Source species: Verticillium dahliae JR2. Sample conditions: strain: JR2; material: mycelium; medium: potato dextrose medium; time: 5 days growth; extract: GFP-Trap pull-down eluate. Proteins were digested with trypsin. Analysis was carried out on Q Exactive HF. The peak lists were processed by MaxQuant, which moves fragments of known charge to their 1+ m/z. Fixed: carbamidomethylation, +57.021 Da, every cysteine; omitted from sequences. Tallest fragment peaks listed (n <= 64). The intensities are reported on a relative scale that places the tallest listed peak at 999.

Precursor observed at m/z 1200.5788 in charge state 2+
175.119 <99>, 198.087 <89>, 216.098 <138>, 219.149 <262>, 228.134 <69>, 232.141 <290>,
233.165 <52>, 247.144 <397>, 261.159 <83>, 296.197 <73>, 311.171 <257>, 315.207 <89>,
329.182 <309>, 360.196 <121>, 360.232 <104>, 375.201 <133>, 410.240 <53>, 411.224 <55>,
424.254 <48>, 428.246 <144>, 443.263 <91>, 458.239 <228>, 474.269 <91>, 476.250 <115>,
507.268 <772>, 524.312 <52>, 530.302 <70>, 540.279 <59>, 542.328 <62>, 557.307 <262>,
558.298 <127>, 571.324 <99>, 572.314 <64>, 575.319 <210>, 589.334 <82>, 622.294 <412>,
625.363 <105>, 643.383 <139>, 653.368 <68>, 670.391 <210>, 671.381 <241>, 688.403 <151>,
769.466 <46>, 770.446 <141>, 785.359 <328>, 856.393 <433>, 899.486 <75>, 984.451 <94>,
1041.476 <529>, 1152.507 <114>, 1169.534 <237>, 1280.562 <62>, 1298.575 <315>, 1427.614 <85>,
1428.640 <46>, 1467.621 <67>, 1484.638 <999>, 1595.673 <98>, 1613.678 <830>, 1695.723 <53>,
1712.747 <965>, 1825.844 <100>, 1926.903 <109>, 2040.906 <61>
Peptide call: VFLNTIVEGEEQGQAYDFQGR [0.99]
Modifications: none | Elemental formula: C106H158N28O36 | Calculated mass: 2399.1394 Da | Explained intensity: 87% | Bond coverage: 19 of 20 | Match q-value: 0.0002 | Neutral mass: 2399.143 Da | Residues the ladder does not order: V1-F2
Annotation: 175.119 is y1 | 232.141 is y2 | 360.196 is y3 | 507.268 is y4 | 622.294 is y5 | 785.359 is y6 | 856.393 is y7 | 984.451 is y8 | 1041.476 is y9 | 1169.534 is y10 | 1298.575 is y11 | 1427.614 is y12 | 1484.638 is y13 | 1613.678 is y14 | 1712.747 is y15 | 1825.844 is y16 | 1926.903 is y17 | 2040.906 is y18 | 247.144 is b2 | 360.232 is b3 | 474.269 is b4 | 575.319 is b5 | 688.403 is b6 | 1152.507 is y10-NH3 | 1280.562 is y11-H2O | 1467.621 is y13-NH3 | 1595.673 is y14-H2O | 1695.723 is y15-NH3 | 557.307 is b5-H2O | 558.298 is b5-NH3 | 670.391 is b6-H2O | 671.381 is b6-NH3 | 769.466 is b7-H2O | 770.446 is b7-NH3 | 899.486 is b8-NH3 | 219.149 is a2 | 198.087 is internal-NT-H2O | 216.098 is internal-NT | 228.134 is internal-LN | 233.165 is internal-FL-CO | 261.159 is internal-FL | 311.171 is internal-LNT-H2O | 329.182 is internal-LNT | 375.201 is internal-FLN | 476.250 is internal-FLNT